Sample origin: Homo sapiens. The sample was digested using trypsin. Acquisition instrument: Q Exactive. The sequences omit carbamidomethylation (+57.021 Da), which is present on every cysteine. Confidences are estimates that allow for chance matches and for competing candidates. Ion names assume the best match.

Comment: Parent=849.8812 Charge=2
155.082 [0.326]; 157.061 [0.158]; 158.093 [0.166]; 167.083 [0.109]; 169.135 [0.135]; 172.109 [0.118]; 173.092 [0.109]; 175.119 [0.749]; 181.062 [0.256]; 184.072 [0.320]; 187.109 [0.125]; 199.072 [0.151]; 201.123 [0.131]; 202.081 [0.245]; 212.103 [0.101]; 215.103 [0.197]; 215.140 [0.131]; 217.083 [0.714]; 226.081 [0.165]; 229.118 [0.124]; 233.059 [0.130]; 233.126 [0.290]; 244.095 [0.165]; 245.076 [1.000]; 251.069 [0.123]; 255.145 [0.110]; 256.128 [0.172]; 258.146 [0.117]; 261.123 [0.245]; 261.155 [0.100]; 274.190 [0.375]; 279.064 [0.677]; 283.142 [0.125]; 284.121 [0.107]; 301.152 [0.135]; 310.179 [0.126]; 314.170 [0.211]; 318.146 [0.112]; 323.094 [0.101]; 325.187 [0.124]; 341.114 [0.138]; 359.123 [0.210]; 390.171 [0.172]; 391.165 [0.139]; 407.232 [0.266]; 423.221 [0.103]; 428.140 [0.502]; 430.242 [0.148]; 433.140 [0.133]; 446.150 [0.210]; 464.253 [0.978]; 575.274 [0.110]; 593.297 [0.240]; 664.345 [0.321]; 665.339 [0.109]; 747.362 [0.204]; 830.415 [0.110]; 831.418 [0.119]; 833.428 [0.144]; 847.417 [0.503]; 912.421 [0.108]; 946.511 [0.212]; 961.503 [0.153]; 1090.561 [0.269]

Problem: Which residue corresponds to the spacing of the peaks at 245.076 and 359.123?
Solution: The residue matching the gap of 114.047 is asparagine (N), residue mass 114.043.

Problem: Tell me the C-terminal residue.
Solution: Lysine, written K.

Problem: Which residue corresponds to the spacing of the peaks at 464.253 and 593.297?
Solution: A residue mass of 129.043, that of glutamate (E), matches the observed gap of 129.044.

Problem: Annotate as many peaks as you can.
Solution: 217.083 (a2), 245.076 (b2), 283.142 (internal NSV-H2O), 301.152 (internal NSV), 310.179 (y2), 318.146 (internal GPY), 341.114 (b3-H2O), 359.123 (b3), 407.232 (y3), 428.140 (b4-H2O), 446.150 (b4), 464.253 (y4), 593.297 (y5), 912.421 (y8), 961.503 (y9-CH4SO)

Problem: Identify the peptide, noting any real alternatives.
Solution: DENSVELTM[Oxidation]AEGPYK [near certain, 99%]

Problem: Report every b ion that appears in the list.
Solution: b2, b3 and b4.

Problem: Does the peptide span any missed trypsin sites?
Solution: Count: 0.